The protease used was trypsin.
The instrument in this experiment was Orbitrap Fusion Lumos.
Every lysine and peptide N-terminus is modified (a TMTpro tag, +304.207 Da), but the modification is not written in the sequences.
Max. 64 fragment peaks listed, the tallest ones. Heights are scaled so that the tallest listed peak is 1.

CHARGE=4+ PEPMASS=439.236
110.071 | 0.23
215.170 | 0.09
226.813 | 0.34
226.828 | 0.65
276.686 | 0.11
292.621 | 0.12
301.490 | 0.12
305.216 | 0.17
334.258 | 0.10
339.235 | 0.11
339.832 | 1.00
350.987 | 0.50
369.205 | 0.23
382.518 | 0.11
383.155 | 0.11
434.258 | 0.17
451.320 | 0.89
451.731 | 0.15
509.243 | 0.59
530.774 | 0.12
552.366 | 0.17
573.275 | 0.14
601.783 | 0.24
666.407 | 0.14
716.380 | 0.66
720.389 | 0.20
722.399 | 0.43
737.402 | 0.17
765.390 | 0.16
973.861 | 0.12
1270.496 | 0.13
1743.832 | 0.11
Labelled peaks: b6+++ (339.832); y1 (451.320); b6++ (509.243); b9++ (601.783); immonium H (110.071); cleaved tag (305.216); y2 (552.366); a4 (737.402); b1 (434.258); b4 (765.390); b5++ (451.731); y4 (666.407); b8++ (573.275); b5+++ (301.490); b8+++ (382.518); y2++ (276.686)
Leading candidate: EHGHHDAGGTK
Certainty: almost certain, 99%
PTMs: only the fixed ones
Molecular formula: C62[13C]14H118N20[15N]4O23
Calculated monoisotopic mass: 1752.9153 Da
Backbone bonds with an ion: 8 of 10
Measured neutral mass: 1752.915 Da
Peptide ends: one end was not made by the enzyme
Order taken from the database: H2-H4